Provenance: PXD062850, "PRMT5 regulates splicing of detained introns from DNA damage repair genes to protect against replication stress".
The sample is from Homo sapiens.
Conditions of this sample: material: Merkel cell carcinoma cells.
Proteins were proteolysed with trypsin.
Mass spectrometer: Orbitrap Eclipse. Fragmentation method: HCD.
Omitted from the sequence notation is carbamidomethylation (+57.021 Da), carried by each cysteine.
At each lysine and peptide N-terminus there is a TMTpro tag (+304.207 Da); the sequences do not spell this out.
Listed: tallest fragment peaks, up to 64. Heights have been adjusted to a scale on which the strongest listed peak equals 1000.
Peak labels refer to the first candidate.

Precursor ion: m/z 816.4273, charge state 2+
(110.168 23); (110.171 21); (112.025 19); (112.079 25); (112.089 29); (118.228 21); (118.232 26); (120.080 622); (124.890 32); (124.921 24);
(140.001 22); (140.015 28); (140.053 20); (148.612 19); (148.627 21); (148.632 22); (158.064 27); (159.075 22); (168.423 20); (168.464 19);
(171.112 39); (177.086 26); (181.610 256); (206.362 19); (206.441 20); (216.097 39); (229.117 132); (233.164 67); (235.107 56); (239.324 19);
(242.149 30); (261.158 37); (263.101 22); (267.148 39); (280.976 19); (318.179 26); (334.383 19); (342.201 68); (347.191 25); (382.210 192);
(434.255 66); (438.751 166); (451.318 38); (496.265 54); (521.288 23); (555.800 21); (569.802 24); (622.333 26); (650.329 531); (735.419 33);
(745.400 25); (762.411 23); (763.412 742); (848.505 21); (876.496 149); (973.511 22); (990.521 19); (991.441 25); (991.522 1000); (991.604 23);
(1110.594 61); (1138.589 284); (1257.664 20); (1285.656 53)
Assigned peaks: y(2) +AS 177.09, y(4) +LG 347.19, b(1) +E 434.26, b(2) +S 521.29, b(3) +E 650.33, b(4) +I 763.41, b(5) +I 876.50, b(6) +D 991.52, b(7) +F 1138.59, b(8) +F 1285.66, y(2)-18 159.08, y(3)-18 216.10, b(4)-18 745.40, b(6)-18 973.51, a(3) 622.33, a(4) 735.42, a(5) 848.51, a(7) 1110.59, a(8) 1257.66, internal LG 171.11, internal ID 229.12, internal FL-28 233.16, internal DF-28 235.11, internal LGA 242.15, internal FL 261.16, internal DF 263.10, internal FLG 318.18, internal IID 342.20, F immonium 120.08
Best candidate: ESEIIDFFLGAS (prob. 99%)
Mods: only the fixed ones
Formula: C69[13C]7H115N13[15N]2O24
Monoisotopic mass: 1630.8415 Da
Cleavages seen: 9 of 11
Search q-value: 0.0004
From protein: Small ribosomal subunit protein uS5 (RPS2, P15880)
Position in protein: 90-101
Precursor neutral mass: 1630.840 Da
Specificity: one end was not made by the enzyme
Order taken from the database: L9-G10, A11-S12